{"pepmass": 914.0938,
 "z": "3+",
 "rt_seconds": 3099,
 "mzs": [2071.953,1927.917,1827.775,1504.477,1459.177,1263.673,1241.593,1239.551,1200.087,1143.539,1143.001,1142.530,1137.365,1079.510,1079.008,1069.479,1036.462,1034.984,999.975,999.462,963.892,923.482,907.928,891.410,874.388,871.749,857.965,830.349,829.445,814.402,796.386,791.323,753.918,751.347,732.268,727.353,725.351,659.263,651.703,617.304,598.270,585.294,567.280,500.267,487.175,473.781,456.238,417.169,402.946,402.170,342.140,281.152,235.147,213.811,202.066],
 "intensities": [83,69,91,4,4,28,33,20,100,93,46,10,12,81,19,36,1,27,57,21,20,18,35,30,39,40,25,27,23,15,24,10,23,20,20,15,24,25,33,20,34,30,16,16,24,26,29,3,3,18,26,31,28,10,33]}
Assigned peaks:
y_7	829.45
y_18++	999.46
y_19++	1034.98
y_21++	1143.00
b_5	456.24
b_6	585.29
b_9	814.40
y_5-H2O++	281.15
y_20-H2O++	1069.48
b_6-H2O	567.28
b_8-H2O	725.35
b_9-H2O	796.39
Top hit: AGDVLESAANDAEFEGSTFHLFGDIK
ID confidence: possible
Measured neutral mass: 2739.260 Da

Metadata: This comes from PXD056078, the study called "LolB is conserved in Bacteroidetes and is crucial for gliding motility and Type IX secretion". The sample is from Flavobacterium johnsoniae. Digestion protease: trypsin. Acquisition was done on timsTOF Pro.